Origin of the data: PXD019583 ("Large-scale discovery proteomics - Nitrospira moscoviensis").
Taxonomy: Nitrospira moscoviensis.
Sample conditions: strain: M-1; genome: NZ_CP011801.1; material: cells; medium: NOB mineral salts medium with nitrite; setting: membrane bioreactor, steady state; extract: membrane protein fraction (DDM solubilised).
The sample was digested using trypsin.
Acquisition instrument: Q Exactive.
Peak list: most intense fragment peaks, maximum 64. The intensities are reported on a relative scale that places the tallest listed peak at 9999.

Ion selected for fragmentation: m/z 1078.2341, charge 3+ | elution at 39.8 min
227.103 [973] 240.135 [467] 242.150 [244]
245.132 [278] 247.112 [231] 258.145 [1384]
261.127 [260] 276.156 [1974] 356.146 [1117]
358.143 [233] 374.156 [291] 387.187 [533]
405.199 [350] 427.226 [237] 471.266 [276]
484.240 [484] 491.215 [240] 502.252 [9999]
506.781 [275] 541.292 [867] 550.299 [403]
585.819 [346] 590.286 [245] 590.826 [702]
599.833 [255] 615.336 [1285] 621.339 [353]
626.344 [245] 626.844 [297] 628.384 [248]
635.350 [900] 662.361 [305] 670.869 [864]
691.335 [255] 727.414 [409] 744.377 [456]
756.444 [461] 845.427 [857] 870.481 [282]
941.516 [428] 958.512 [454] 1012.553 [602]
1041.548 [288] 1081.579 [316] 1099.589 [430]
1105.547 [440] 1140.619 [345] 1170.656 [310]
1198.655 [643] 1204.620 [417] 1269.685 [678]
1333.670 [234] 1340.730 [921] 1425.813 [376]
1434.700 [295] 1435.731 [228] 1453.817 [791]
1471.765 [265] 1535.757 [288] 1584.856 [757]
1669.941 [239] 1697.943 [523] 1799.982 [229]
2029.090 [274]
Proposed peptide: VSRTALQNAASVAALMLTTEVM[Oxidation]ITEIPEEK
Estimated probability: 99%
PTMs: oxidation on M22; Molecular formula: C138H238N36O48S2; Bond coverage: 23 of 29; Neutral mass: 3231.680 Da; Residues the ladder does not order: V1-L6, E29-K30
Ions assigned: 227.103 -> int PE, 242.150 -> int LQ, 245.132 -> int LM, 247.112 -> int VM[Oxidation], 258.145 -> y2-H2O, 261.127 -> int M[Oxidation]I, 276.156 -> y2, 356.146 -> int PEE, 387.187 -> y3-H2O, 405.199 -> y3, 471.266 -> b9 2+, 484.240 -> y4-H2O, 491.215 -> int M[Oxidation]ITE, 502.252 -> y4, 506.781 -> b10 2+, 541.292 -> b11-H2O 2+, 550.299 -> b11 2+, 590.826 -> b12-H2O 2+, 599.833 -> b12 2+, 615.336 -> y5, 626.344 -> b13-H2O 2+, 626.844 -> b13-NH3 2+, 628.384 -> b6, 635.350 -> b13 2+, 662.361 -> b14-NH3 2+, 670.869 -> b14 2+, 727.414 -> b15 2+, 744.377 -> y6, 756.444 -> b7, 845.427 -> y7, 870.481 -> b8, 941.516 -> b9, 958.512 -> y8, 1012.553 -> b10, 1041.548 -> y9-CH4SO, 1081.579 -> b11-H2O, 1099.589 -> b11, 1105.547 -> y9, 1140.619 -> y10-CH4SO, 1170.656 -> a12, 1198.655 -> b12, 1204.620 -> y10, 1269.685 -> b13, 1333.670 -> y11, 1340.730 -> b14, 1425.813 -> a15, 1434.700 -> y12, 1453.817 -> b15, 1471.765 -> y13-CH4SO, 1535.757 -> y13, 1584.856 -> b16, 1669.941 -> a17, 1697.943 -> b17, 2029.090 -> b20